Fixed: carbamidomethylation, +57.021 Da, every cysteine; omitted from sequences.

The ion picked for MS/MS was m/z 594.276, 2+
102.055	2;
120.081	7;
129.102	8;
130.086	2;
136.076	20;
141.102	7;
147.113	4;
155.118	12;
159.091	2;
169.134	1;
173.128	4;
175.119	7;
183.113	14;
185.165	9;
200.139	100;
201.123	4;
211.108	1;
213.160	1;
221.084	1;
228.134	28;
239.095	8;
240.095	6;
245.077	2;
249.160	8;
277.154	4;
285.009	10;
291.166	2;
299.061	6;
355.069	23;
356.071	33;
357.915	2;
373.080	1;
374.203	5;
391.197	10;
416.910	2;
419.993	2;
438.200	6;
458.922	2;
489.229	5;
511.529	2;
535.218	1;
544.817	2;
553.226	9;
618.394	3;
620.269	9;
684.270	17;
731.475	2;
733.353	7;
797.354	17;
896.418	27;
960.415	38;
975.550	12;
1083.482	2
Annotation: 129.10 (y1-H2O), 130.09 (y1-NH3), 136.08 (imm Y), 147.11 (y1), 200.14 (a2), 211.11 (b2-NH3), 228.13 (b2), 249.16 (IY-CO internal), 277.15 (IY internal), 291.17 (y3), 374.20 (y4-CH4SO), 391.20 (b3), 438.20 (y4), 489.23 (y5-CH4SO), 535.22 (y5-H2O), 553.23 (y5), 620.27 (y6-CH4SO), 684.27 (y6), 733.35 (y7-CH4SO), 797.35 (y7), 896.42 (y8-CH4SO), 960.42 (y8)
Sequence: NIYLMDM(+15.99)SGK
Confidence: high
Modified residues: oxidation on M7
Formula: C50H82N12O17S2
Calculated monoisotopic mass: 1186.5362 Da
Backbone bonds with an ion: 7 of 9
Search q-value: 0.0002
From protein: Replication protein A 70 kDa DNA-binding subunit (Rpa1, Q8VEE4)
Protein's organism: Mus musculus

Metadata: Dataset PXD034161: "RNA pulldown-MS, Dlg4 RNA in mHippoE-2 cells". The sample originates from Mus musculus. Sample conditions: strain: mHippoE-2; material: hippocampal cell line lysate; extract: RNA pulldown, streptavidin-agarose, biotin elution. Peptides were generated by digestion with trypsin. Acquisition was done on Q Exactive HF.